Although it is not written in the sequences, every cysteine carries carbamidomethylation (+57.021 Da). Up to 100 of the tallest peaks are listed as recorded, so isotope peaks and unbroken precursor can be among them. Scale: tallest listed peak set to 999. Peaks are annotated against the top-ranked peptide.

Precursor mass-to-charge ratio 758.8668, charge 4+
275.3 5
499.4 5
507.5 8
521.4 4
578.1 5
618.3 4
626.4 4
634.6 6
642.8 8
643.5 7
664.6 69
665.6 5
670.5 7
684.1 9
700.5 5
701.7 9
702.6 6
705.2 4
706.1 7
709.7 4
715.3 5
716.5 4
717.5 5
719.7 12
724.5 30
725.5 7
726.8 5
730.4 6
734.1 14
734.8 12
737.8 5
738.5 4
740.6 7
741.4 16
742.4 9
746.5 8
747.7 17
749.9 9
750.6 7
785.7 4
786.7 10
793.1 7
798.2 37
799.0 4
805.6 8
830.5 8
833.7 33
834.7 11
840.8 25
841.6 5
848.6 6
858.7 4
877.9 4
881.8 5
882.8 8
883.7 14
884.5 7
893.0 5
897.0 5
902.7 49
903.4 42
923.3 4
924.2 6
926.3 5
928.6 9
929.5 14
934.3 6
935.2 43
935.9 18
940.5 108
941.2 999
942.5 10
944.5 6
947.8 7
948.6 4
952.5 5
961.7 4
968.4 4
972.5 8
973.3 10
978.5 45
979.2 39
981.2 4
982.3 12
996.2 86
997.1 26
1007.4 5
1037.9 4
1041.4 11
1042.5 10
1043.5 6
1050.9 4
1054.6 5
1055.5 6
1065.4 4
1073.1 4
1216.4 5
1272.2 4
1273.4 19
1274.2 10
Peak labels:
* 724.5 = y12^2
* 798.2 = y13^2
* 833.7 = y14^2
* 996.2 = y17^2
* 664.6 = y17^3
* 840.8 = y21^3
* 902.7 = y23^3
* 978.5 = y25^3
* 940.5 = b16^2
Likeliest peptide: VLN[+0.9840]GEYDHIPEVAFYMVGHIEEVDQK (toss-up) or VLNGEYDHIPEVAFYMVGHIEEVDQK as its M+1 isotope (long shot)
A deamidated peptide is hard to tell from a heavier isotope of the unmodified one.
Neutral mass: 3031.438 Da

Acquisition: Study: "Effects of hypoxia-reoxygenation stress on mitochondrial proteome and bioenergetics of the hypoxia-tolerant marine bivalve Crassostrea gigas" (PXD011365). Organism: Magallana gigas. Gill mitochondria isolated; total proteins separated by 1D PAGE and in-gel trypsin digested (LTQ Orbitrap Classic), or phosphoproteins enriched with Pro-Q Diamond, short 1D PAGE cleanup, in-gel digestion, StageTips; C18 nanoLC, data-dependent CID MS/MS on LTQ Orbitrap Velos. Sample conditions: material: gill mitochondria; extract: phosphoprotein-enriched mitochondrial proteins. Digest: trypsin. Fragment masses are of low resolution, good to about 0.5 m/z.